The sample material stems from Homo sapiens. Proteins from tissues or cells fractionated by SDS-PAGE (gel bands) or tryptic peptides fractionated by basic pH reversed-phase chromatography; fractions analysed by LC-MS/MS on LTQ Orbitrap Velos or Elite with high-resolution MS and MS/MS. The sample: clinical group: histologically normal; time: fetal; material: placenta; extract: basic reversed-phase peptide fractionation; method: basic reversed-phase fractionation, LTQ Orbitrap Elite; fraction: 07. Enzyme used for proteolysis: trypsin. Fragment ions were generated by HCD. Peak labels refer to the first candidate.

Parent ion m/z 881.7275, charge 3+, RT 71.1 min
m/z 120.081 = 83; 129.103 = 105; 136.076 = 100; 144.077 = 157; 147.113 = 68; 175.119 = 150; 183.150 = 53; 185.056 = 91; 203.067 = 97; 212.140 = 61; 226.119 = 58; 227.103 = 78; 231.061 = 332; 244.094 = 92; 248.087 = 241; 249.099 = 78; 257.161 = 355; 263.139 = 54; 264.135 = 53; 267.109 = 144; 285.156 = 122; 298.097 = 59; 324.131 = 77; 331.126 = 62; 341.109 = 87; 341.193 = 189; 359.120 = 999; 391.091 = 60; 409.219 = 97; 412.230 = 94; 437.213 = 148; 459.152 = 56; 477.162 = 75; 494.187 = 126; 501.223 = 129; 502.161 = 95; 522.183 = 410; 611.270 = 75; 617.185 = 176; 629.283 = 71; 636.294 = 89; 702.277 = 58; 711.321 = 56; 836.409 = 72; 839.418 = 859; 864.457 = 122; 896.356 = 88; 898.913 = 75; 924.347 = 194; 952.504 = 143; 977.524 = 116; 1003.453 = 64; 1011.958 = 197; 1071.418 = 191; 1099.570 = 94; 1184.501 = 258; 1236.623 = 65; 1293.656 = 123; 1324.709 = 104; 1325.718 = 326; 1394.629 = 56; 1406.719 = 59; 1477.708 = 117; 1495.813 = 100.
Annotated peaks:
359.120,b3
839.418,y7
522.183,b4
231.061,b2
1011.958,y17^2
341.193,y3
617.185,int. PQ[+0.9840]C[+57.0215]DD
952.504,y8
501.223,y4
494.187,a4
1293.656,y11
129.103,y1-H2O
136.076,Y immonium
203.067,a2
502.161,int. PQ[+0.9840]C[+57.0215]D
1099.570,y9
244.094,int. DQ
636.294,int. PLQC[+57.0215]H
341.109,b3-H2O
120.081,F immonium
227.103,int. PQ[+0.9840]
898.913,y15^2
629.283,y5
147.113,y1
1236.623,y10
1003.453,y17-NH3^2
331.126,a3
391.091,int. C[+57.0215]DD
298.097,int. C[+57.0215]H
263.139,int. YV
Likeliest peptide: DDQYVPQ[+0.9840]C[+57.0215]DDLGHFIPLQC[+57.0215]HGK (confident)
Modifications: deamidation on Q7, carbamidomethylation on C8 and carbamidomethylation on C19 | Formula: C114H167N31O38S2 | Precursor mass error: +2.9 ppm | Intensity explained: 56% | Protein match: Nidogen-2 (NID2, Q14112) | Location: 1036-1057 | Species: Homo sapiens | Neutral mass: 2642.161 Da | Stretches of unproven order: P6-Q7, C8-L11, P16-L17, H20-G21